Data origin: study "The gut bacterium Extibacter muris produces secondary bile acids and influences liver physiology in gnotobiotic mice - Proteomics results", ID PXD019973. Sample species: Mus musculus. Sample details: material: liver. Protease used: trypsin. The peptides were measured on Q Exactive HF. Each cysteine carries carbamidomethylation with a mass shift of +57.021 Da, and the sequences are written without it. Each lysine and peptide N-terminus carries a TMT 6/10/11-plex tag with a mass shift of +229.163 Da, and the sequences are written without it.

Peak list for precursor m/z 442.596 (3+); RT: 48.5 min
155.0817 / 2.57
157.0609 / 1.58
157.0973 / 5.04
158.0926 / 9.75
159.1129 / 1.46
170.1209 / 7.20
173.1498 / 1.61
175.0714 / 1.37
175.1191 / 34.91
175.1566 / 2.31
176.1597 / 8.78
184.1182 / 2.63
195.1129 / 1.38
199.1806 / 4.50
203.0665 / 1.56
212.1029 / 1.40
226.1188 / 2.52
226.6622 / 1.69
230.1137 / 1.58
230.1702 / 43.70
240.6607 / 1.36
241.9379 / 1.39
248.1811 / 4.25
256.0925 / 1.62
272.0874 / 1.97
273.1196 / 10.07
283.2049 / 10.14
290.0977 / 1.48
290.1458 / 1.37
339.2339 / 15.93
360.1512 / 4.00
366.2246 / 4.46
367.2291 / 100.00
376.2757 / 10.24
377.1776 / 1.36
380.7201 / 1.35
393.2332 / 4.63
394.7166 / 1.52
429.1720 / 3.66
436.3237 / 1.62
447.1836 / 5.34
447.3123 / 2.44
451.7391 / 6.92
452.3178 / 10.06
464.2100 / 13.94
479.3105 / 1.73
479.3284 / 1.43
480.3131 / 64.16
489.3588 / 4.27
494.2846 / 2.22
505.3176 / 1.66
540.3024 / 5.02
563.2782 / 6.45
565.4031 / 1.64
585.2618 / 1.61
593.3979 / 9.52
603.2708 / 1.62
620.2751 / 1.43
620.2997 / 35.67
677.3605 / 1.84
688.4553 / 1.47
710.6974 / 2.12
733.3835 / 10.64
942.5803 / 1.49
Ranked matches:
#1 HLIIGVSSDR (99%)
PTMs: only the fixed ones; Molecular formula: C55[13C]4H101N16[15N]O17; Bonds covered: 9 of 9; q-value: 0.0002; Organism: Mus musculus; Neutral mass: 1324.766 Da; Order not shown by the fragments: none
Ions assigned:
157.0609: int(SS-H2O)
157.0973: int(GV)
158.0926: y1-NH3
175.0714: int(SS)
175.1191: y1
184.1182: b1^2
203.0665: int(SD)
230.1702: intact tag
240.6607: b2^2
272.0874: int(SSD-H2O)
273.1196: y2-NH3
290.0977: int(SSD)
290.1458: y2
339.2339: a1
360.1512: y3-NH3
367.2291: b1
377.1776: y3
447.1836: y4-NH3
452.3178: a2
464.2100: y4
480.3131: b2
563.2782: y5
565.4031: a3
593.3979: b3
603.2708: y6-NH3
620.2997: y6
733.3835: y7